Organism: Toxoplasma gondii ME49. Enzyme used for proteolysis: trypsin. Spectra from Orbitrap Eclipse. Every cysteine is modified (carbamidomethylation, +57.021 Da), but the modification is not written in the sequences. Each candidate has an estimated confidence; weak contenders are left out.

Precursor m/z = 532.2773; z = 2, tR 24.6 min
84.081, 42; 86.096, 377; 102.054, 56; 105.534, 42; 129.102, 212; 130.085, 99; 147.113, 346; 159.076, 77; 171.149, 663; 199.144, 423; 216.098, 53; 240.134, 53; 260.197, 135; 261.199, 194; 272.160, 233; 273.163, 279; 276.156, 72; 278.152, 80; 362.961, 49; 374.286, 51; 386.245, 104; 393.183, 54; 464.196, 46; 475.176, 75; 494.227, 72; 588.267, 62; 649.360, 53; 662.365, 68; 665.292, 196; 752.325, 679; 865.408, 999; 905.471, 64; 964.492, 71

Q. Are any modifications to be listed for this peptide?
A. Negative.

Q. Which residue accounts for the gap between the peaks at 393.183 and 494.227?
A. The spacing of 101.044 matches threonine (T), whose residue mass is 101.048.

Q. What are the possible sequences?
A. VVISGNTDMK
Confidence: 99%

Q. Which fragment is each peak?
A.
m/z 84.081: imm K-17
m/z 86.096: imm L/I
m/z 129.102: y1-18
m/z 130.085: y1-17
m/z 147.113: y1
m/z 171.149: a2
m/z 199.144: b2
m/z 216.098: int(NT)
m/z 278.152: y2
m/z 393.183: y3
m/z 494.227: y4
m/z 665.292: y6
m/z 752.325: y7
m/z 865.408: y8

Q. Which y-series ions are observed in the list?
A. y1, y2, y3, y4, y6, y7 and y8.